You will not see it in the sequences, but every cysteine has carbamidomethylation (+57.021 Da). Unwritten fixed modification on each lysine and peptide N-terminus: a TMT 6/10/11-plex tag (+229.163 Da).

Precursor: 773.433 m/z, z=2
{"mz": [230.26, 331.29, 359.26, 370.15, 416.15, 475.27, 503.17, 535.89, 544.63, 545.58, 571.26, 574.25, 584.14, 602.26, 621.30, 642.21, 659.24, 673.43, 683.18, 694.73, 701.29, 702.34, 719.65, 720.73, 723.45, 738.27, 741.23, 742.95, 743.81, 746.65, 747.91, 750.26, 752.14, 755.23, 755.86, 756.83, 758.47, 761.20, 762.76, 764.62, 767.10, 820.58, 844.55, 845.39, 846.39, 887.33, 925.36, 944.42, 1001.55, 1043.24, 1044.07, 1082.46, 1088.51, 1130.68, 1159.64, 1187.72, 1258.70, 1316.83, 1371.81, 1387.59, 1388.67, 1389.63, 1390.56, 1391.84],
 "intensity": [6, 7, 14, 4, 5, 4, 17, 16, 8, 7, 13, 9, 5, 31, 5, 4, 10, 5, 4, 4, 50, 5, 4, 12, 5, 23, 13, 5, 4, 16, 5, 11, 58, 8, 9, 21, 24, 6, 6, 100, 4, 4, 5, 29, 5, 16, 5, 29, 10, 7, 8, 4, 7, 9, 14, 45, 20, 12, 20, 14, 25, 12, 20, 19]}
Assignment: EGSVVWNSAVLR (confidence 99%)
Mods: only the fixed ones | Calculated mass: 1544.8514 Da | Bonds covered: 11 of 11 | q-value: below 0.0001 | Taxon: Mus musculus | Residues whose order the peaks leave open: none
Identified fragments: 659.24 -> y6, 845.39 -> y7, 944.42 -> y8, 1130.68 -> y10, 1187.72 -> y11, 359.26 -> b1, 416.15 -> b2, 503.17 -> b3, 602.26 -> b4, 701.29 -> b5, 887.33 -> b6, 1001.55 -> b7, 1088.51 -> b8, 1159.64 -> b9, 1258.70 -> b10, 1371.81 -> b11, 370.15 -> y3-NH3, 642.21 -> y6-NH3, 584.14 -> b4-H2O, 683.18 -> b5-H2O, 331.29 -> a1, 475.27 -> a3, 574.25 -> a4, 673.43 -> a5, 764.62 -> prec-H2O++, 702.34 -> b5 isotope, 846.39 -> y7 isotope

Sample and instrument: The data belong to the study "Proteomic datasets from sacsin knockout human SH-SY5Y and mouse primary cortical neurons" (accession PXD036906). Sample source (organism): Mus musculus. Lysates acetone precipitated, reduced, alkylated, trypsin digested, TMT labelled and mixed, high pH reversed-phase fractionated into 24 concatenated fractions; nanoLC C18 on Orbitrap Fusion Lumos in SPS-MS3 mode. Digestion enzyme: trypsin. The data were collected using CID fragmentation. Fragments were measured at unit resolution, so match them within 0.5 m/z.